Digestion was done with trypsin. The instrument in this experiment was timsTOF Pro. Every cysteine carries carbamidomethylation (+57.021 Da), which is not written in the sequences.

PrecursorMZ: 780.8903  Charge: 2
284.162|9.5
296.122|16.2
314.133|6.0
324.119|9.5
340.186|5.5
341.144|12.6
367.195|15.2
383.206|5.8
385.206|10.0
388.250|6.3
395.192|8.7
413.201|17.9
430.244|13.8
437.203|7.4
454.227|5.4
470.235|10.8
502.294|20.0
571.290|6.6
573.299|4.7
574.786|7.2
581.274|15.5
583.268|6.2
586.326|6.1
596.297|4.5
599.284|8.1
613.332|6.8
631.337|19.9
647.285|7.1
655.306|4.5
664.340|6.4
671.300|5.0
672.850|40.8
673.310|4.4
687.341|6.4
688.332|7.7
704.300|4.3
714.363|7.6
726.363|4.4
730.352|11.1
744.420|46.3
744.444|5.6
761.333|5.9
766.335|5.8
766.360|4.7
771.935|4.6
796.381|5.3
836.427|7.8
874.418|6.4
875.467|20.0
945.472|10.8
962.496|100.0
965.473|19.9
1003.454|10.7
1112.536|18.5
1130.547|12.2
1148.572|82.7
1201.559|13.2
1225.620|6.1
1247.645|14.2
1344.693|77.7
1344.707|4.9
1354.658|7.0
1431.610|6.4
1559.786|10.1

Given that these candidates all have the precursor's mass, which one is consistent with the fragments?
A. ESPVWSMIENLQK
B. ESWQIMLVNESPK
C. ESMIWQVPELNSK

Choice A, ESPVWSMIENLQK.

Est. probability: 99%
Explained peaks: 284.162 is int. SPV, 296.122 is b3-H2O, 314.133 is b3, 383.206 is int. PVW, 385.206 is a4, 388.250 is y3, 395.192 is b4-H2O, 413.201 is b4, 470.235 is int. SPVW, 502.294 is y4, 574.786 is y9²⁺, 581.274 is b5-H2O, 599.284 is b5, 613.332 is y5-H2O, 631.337 is y5, 664.340 is y11-NH3²⁺, 672.850 is y11²⁺, 714.363 is int. PVWSMI, 744.420 is y6, 875.467 is y7, 945.472 is y8-NH3, 962.496 is y8, 1130.547 is y9-H2O, 1148.572 is y9, 1247.645 is y10, 1344.693 is y11